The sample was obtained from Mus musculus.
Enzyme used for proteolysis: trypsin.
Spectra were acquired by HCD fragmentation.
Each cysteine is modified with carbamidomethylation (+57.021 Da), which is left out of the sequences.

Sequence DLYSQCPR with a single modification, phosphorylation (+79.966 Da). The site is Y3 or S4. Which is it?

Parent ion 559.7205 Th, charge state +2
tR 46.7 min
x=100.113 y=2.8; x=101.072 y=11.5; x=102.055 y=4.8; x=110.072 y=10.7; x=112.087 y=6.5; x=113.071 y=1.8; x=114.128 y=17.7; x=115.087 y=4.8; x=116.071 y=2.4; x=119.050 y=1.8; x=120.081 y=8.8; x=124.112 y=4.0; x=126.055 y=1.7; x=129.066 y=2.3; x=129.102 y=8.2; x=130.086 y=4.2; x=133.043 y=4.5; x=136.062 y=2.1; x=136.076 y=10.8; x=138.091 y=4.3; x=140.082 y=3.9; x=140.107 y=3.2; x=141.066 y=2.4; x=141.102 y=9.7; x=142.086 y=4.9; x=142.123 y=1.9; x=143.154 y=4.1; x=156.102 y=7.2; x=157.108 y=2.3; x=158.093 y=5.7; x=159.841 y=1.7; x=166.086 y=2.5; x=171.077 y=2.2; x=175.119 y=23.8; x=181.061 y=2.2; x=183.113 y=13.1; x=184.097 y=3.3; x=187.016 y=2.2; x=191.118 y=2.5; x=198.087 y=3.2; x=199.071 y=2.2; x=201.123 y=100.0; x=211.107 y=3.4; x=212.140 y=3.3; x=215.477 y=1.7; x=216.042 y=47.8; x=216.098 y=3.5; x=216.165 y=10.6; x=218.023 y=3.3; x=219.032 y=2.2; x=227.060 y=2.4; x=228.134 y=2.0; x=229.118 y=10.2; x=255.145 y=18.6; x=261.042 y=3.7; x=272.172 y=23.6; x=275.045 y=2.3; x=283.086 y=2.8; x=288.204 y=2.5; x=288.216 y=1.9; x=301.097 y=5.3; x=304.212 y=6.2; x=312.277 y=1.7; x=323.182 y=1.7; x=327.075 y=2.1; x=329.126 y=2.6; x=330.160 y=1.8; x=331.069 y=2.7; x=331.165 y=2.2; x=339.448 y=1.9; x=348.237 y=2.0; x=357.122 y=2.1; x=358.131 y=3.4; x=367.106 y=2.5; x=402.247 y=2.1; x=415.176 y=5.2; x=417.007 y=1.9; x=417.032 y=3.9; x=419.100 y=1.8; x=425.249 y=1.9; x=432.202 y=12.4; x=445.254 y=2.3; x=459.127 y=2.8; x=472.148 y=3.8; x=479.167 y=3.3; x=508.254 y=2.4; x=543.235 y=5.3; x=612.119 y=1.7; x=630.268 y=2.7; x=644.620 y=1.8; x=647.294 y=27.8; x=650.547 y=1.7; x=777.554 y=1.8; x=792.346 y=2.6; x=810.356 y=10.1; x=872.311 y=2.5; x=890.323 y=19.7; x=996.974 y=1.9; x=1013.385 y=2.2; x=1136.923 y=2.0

A modification at Y3 accounts for b3 at 472.148 and y5 at 647.294, whereas one at S4 does not. The modification is on Y3: DLY[Phospho]SQCPR.

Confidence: 0.98
Peak assignments: 175.119 (y1) | 272.172 (y2) | 432.202 (y3) | 647.294 (y5) | 890.323 (y6) | 229.118 (b2) | 472.148 (b3) | 157.108 (y1-H2O) | 158.093 (y1-NH3) | 255.145 (y2-NH3) | 415.176 (y3-NH3) | 543.235 (y4-NH3) | 630.268 (y5-NH3) | 872.311 (y6-H2O) | 211.107 (b2-H2O) | 201.123 (a2) | 198.087 (int SQ-H2O) | 216.098 (int SQ) | 329.126 (int LY[Phospho]-CO) | 331.069 (int Y[Phospho]S) | 357.122 (int LY[Phospho]) | 459.127 (int Y[Phospho]SQ) | 101.072 (immonium Q) | 112.087 (immonium R-NH3) | 133.043 (immonium C(cam)) | 136.076 (immonium Y) | 216.042 (immonium Y(ph))